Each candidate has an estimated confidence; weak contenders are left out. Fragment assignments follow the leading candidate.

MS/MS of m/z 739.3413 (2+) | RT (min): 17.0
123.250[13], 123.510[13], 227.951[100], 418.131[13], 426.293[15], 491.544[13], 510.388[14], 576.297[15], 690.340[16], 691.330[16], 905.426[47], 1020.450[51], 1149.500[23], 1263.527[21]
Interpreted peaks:
mz,ion
576.297,y4
690.340,y5
905.426,y7
1020.450,y8
1149.500,y9
1263.527,y10
Likeliest peptide: LTNEDSQNC(cam)QLR
P(correct): 0.99
Alternatives: none
Chemical formula: C57H96N20O24S; Precursor error: +3.6 ppm; Bond coverage: 6 of 11; Order not fixed by the main ion series: L1-T2, S6-Q7, C9-R12

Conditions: Species listed for the study: Mus musculus and Heterocephalus glaber. Sample details: extract: in-gel tryptic digest. Peptides were generated by digestion with trypsin. Fragmentation was carried out by HCD, with Orbitrap Exploris 480 as the instrument.